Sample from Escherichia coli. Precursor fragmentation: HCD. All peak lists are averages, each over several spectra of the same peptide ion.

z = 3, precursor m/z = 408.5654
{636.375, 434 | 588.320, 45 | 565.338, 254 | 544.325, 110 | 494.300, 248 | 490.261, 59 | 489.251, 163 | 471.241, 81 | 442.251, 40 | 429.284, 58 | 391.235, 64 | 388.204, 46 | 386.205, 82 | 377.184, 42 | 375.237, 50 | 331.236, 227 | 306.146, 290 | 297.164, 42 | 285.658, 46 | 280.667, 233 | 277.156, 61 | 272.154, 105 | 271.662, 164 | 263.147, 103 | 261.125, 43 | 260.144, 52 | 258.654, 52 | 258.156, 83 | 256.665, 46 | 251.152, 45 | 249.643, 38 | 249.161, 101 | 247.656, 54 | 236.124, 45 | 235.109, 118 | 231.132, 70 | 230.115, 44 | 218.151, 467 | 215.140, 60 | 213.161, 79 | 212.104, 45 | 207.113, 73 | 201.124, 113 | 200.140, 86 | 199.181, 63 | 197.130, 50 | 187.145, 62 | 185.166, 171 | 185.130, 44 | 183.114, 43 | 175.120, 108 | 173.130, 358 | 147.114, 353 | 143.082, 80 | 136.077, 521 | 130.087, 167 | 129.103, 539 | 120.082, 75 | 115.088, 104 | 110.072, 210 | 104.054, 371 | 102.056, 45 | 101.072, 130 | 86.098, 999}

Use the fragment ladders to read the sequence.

The precursor, m/z 408.5654 with charge state 3+, has neutral mass 1222.674 Da.

y ions read from the C-terminal end; the starting point is water plus a proton (19.018):
y1 147.114: +128.096 = K
y2 218.151: +71.037 = A
y3 331.236: +113.085 = L/I
y4 494.300: +163.064 = Y
y5 565.338: +71.038 = A
y6 636.375: +71.037 = A
From the final y ion to the full peptide (MH+): 587.31 = an open gap

Stepping through the b ions from the N-terminus, beginning from a proton (1.007):
b2 260.144: +259.137 = possibly K + M
b3 388.204: +128.060 = Q
b4 489.251: +101.047 = T
b5 588.320: +99.069 = V

These singly charged ions give only part of the sequence: [gap 259.137]QTVAAYLAK. L = Leu or Ile.

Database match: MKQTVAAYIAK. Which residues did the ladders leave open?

259.137: MK, 259.135 by calculation
The peptide's calculated mass is 1222.674 Da.

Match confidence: 0.99
Annotated peaks:
147.114,y(1)
218.151,y(2)
331.236,y(3)
494.300,y(4)
247.656,y(4)^2
565.338,y(5)
636.375,y(6)
260.144,b(2)
388.204,b(3)
489.251,b(4)
588.320,b(5)
129.103,y(1)-18
130.087,y(1)-17
200.140,y(2)-18
201.124,y(2)-17
471.241,b(4)-18
236.124,b(4)-18^2
285.658,b(5)-18^2
115.088,internal AA-28
143.082,internal AA
185.130,internal IA
207.113,internal AY-28
212.104,internal QT-18
230.115,internal QT
235.109,internal AY
249.161,internal YI-28
277.156,internal YI
306.146,internal AAY
86.098,Imm-L/I
101.072,Imm-Q
104.054,Imm-M
136.077,Imm-Y
490.261,b(4) 13C